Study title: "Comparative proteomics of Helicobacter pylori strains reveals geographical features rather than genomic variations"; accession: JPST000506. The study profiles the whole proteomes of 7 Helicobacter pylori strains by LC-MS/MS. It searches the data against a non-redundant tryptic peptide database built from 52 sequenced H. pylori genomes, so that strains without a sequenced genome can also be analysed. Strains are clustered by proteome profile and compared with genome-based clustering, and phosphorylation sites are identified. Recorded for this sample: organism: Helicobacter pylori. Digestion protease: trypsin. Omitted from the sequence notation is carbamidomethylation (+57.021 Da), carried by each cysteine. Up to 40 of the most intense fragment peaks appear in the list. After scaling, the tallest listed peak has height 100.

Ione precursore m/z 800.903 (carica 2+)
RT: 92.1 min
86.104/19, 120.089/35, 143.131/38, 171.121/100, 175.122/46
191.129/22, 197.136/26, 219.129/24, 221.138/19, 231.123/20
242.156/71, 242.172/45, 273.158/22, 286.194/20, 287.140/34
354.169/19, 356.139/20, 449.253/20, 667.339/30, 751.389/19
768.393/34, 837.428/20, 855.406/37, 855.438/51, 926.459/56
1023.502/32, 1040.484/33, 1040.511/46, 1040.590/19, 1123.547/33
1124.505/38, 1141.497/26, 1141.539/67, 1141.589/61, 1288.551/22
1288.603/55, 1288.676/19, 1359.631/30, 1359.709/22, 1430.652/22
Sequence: GLAAFTNASTNSYKR
Confidence in the match: 0.99
Formula: C69H109N21O23
Monoisotopic mass: 1599.8005 Da
Share of listed intensity explained: 41%
Cleavages seen: 9 of 14
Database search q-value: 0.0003
Species: Helicobacter pylori
Measured neutral mass: 1599.791 Da
Order not shown by the fragments: G1-A3, N11-K14
Fragment matches:
86.104/19 ?, 120.089/35 ?, 143.131/38 ?, 171.121/100 ?, 175.122/46 y1
191.129/22 ?, 197.136/26 ?, 219.129/24 ?, 221.138/19 ?, 231.123/20 ?
242.156/71 ?, 242.172/45 ?, 273.158/22 ?, 286.194/20 ?, 287.140/34 ?
354.169/19 ?, 356.139/20 ?, 449.253/20 y3-NH3, 667.339/30 y5, 751.389/19 ?
768.393/34 y6, 837.428/20 y7-H2O, 855.406/37 ?, 855.438/51 y7, 926.459/56 y8
1023.502/32 y9-NH3, 1040.484/33 ?, 1040.511/46 y9, 1040.590/19 ?, 1123.547/33 y10-H2O
1124.505/38 y10-NH3, 1141.497/26 ?, 1141.539/67 y10, 1141.589/61 ?, 1288.551/22 ?
1288.603/55 y11, 1288.676/19 ?, 1359.631/30 y12, 1359.709/22 ?, 1430.652/22 ?